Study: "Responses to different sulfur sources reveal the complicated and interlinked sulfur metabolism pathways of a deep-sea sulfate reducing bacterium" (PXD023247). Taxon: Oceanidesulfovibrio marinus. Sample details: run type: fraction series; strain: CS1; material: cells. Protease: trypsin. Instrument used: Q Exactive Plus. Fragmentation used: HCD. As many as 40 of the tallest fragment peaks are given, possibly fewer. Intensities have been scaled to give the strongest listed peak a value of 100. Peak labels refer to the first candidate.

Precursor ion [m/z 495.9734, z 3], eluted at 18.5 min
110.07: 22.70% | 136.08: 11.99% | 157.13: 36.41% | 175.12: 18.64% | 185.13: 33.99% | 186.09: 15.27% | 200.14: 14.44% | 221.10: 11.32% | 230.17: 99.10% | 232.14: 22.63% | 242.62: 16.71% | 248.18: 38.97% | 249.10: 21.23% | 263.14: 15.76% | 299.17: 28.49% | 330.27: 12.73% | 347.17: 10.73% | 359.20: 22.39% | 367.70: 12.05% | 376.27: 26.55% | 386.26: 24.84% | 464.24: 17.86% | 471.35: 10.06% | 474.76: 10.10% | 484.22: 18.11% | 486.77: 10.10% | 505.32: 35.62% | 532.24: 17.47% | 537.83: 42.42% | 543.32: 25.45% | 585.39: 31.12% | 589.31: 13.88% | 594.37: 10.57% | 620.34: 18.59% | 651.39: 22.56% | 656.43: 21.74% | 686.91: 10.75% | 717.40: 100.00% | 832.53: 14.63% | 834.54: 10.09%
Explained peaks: 376.27 [y1], 505.32 [y2], 620.34 [y3], 717.40 [y4], 359.20 [y4(2+)], 537.83 [y5(2+)], 594.37 [y6(2+)], 651.39 [y7(2+)], 686.91 [y8(2+)], 185.13 [b2], 299.17 [b3], 157.13 [a2], 186.09 [AN internal], 471.35 [IK[TMT6plex] internal], 585.39 [NIK[TMT6plex] internal], 656.43 [ANIK[TMT6plex] internal], 230.17 [intact tag]
Peptide: IANIK[TMT6plex]PDEK[TMT6plex]
Probability: 99%
Modifications: a TMT 6/10/11-plex tag on K5 and a TMT 6/10/11-plex tag on K9
Error: +1.0 ppm
Backbone bonds with an ion: 8 of 8
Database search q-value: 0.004
Source protein: Probable periplasmic serine endoprotease DegP-like (DQK91_11640, A0A6P1ZI47)
Position in protein: 332-340
Observed mass: 1484.898 Da
Residues the ladder does not order: none